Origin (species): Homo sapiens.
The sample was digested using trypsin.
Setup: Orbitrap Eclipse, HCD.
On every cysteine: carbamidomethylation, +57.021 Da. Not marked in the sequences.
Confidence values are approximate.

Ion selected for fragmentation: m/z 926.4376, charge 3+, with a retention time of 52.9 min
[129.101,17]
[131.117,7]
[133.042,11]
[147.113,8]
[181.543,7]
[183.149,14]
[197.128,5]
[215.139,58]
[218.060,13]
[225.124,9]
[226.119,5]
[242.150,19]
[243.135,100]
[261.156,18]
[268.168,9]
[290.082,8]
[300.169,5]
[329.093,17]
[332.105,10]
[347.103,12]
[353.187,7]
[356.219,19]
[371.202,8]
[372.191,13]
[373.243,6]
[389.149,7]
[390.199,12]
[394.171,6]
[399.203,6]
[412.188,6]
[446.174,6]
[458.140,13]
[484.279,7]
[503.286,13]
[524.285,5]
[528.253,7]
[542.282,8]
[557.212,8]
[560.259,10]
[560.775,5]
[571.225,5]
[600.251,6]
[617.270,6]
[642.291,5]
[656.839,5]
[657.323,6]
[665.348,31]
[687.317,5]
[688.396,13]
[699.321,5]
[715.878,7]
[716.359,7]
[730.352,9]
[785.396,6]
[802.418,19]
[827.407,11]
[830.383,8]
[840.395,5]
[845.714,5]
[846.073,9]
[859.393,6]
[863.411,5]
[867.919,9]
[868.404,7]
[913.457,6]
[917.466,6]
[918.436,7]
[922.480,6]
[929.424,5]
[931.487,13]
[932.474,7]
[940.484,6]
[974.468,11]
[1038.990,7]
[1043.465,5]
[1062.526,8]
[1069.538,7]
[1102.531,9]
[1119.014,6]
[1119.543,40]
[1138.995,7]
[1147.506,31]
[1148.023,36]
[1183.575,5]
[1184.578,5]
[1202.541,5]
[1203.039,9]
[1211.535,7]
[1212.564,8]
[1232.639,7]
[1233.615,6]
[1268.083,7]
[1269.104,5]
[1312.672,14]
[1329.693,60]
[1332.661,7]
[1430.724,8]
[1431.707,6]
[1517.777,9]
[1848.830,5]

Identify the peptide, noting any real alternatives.
LELQGCEVNGCSTPLGMENGKIENK
Estimated probability: 0.99

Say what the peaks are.
y1 (147.113), y2 (261.156), y3 (390.199), y4 (503.286), y6 (688.396), y8 (931.487), y9 (1062.526), y10 (1119.543), y11 (1232.639), y12 (1329.693), y12(2+) (665.348), y13 (1430.724), y13(2+) (715.878), y14 (1517.777), y16(2+) (867.919), y17 (1848.830), y18(2+) (974.468), y19(2+) (1038.990), y20(2+) (1119.014), y21(2+) (1147.506), y22(2+) (1211.535), y23(2+) (1268.083), b2 (243.135), b3 (356.219), b4 (484.279), b7 (830.383), b8 (929.424), b9 (1043.465), y1-18 (129.101), y3-18 (372.191), y8-18 (913.457), y10-17 (1102.531), y12-17 (1312.672), y12-17(2+) (656.839), y16-17(2+) (859.393), y21-17(2+) (1138.995), y22-18(2+) (1202.541), y22-17(2+) (1203.039), b2-18 (225.124), a2 (215.139), internal GC (218.060), internal LQ (242.150), internal PLG (268.168), internal CE (290.082), internal NGK (300.169), internal GCE-18 (329.093), internal NGC (332.105), internal GCE (347.103), internal CEV (389.149), internal GCEV (446.174), internal PLGME (528.253), internal PLGMEN (642.291), imm(C(cam)) (133.042)

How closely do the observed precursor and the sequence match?
We calculate m/z 926.4349, so the error is +2.9 ppm.

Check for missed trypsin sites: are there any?
Cleavage did not occur after K21; the total is 1.

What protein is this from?
Coagulation factor V (F5, P12259), residues 2056 to 2080.